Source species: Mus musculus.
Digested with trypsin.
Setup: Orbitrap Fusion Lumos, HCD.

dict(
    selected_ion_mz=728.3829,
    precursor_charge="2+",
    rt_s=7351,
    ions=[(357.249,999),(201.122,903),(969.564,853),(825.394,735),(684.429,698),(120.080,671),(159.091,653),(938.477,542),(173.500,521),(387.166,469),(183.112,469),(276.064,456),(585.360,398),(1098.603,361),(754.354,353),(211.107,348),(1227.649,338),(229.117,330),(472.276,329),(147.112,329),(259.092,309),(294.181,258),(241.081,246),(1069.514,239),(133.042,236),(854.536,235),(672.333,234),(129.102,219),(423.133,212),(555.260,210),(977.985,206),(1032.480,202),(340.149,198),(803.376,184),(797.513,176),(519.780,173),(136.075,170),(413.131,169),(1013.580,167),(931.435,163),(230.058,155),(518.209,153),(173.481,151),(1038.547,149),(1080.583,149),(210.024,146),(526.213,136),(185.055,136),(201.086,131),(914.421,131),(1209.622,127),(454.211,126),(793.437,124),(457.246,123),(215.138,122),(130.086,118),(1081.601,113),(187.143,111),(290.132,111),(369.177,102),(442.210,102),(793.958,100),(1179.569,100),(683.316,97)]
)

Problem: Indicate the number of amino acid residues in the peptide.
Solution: It has 13 residues.

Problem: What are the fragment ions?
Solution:
147.112	y1
357.249	y3
472.276	y4
585.360	y5
684.429	y6
797.513	y7
854.536	y8
969.564	y9
1098.603	y10
1227.649	y11
229.117	b2
129.102	y1-H2O
130.086	y1-NH3
1080.583	y10-H2O
1209.622	y11-H2O
211.107	b2-H2O
340.149	b3-H2O
201.122	a2

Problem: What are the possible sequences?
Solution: EVEEN(+0.98)GIVLDPLK, probability 99%

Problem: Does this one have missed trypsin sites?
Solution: No.

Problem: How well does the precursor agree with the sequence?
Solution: +0.6 ppm, based on a calculated m/z of 728.3825.